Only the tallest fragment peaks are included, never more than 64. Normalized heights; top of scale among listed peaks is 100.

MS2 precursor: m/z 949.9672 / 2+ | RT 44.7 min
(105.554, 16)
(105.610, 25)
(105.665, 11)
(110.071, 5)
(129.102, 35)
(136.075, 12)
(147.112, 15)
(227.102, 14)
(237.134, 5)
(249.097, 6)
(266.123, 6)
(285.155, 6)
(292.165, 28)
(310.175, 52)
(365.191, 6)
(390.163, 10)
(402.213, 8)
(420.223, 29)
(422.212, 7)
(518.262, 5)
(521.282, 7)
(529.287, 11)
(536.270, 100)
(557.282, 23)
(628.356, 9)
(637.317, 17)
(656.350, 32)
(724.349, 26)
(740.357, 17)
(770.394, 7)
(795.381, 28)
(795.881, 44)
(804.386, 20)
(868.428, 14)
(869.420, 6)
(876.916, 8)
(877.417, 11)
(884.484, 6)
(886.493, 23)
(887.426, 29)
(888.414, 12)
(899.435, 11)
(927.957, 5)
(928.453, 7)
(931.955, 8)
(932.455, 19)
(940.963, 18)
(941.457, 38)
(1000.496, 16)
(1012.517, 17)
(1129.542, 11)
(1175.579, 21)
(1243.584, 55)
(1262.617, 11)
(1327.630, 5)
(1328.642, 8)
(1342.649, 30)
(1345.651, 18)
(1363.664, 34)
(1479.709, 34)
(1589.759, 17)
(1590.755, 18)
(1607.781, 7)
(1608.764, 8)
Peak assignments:
y1 +K: 147.112
y2 +Y: 310.175
y4 +PE: 536.270
y5 +T: 637.317
y6 +S: 724.349
y8 +LY: 1000.496
y9 +E: 1129.542
y10 +N: 1243.584
y11 +V: 1342.649
y12 +H: 1479.709
y12++: 740.357
y13++ +Q: 804.386
y14++ +K: 868.428
b2 +YK: 292.165
b3 +Q: 420.223
b4 +H: 557.282
b5 +V: 656.350
b6 +N: 770.394
b7 +E: 899.435
b8 +L: 1012.517
b9 +Y: 1175.579
b10 +S: 1262.617
b11 +T: 1363.664
b13 +PE: 1589.759
b13++: 795.381
b14++ +Y: 876.916
y1-H2O: 129.102
y4-H2O: 518.262
y13-NH3++: 795.881
b3-H2O: 402.213
b11-H2O: 1345.651
a4: 529.287
a5: 628.356
precursor-H2O++: 940.963
precursor-NH3++: 941.457
internal PE: 227.102
internal HV: 237.134
internal QH: 266.123
internal QHV: 365.191
internal PEY: 390.163
H immonium: 110.071
Y immonium: 136.075
b14++ isotope: 877.417
b13 isotope: 1590.755
Proposed peptides:
#1 YKQHVNELYSTPEYK, probability 0.99
Mass error: -0.6 ppm; Intensity explained: 81%; Cleavages seen: 13 of 14; Observed mass: 1897.920 Da; Stretches of unproven order: P12-E13

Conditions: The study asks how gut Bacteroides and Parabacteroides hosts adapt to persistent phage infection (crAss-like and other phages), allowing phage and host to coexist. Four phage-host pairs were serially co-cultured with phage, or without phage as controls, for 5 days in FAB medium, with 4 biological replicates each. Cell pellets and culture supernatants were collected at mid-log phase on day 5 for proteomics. Peptides were produced with trypsin as the protease. Precursors were fragmented using HCD; instrument: Orbitrap Exploris 480.